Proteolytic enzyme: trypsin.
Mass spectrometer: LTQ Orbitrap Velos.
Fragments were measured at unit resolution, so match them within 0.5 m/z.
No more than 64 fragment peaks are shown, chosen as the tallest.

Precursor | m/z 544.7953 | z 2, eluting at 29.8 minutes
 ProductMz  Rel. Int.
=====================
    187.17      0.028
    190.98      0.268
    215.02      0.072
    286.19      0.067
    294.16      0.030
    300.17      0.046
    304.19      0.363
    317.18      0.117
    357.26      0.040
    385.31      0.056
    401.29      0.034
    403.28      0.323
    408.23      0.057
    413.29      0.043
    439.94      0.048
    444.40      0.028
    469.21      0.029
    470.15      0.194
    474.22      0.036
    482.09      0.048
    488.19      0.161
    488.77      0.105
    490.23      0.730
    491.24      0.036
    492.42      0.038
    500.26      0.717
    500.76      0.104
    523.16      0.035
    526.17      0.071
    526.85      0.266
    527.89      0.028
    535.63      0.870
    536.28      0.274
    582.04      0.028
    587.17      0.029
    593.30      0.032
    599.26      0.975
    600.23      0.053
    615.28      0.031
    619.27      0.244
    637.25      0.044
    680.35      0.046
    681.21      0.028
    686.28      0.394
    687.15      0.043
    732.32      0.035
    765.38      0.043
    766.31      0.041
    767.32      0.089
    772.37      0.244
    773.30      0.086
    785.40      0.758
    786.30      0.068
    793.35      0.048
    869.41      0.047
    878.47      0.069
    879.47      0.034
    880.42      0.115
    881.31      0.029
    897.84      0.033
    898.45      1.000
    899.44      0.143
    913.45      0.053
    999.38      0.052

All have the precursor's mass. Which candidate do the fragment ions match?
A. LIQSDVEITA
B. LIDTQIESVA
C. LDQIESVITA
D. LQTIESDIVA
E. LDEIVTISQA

Chosen: C (LDQIESVITA). Matching the b and y ions to the spectrum gives 5 for A, 1 for B, 13 for C, 1 for D and 1 for E.

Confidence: very strong, 99%
Identified fragments:
m/z 190.98: y2+
m/z 286.19: y3-H2O+
m/z 304.19: y3+
m/z 357.26: b3+
m/z 403.28: y4+
m/z 470.15: b4+
m/z 490.23: y5+
m/z 491.24: y5+ iso1
m/z 535.63: parent-H2O++
m/z 599.26: b5+
m/z 600.23: b5+ iso1
m/z 619.27: y6+
m/z 686.28: b6+
m/z 687.15: b6+ iso1
m/z 732.32: y7+
m/z 767.32: b7-H2O+
m/z 785.40: b7+
m/z 786.30: b7+ iso1
m/z 880.42: b8-H2O+
m/z 881.31: b8-H2O+ iso1
m/z 898.45: b8+
m/z 899.44: b8+ iso1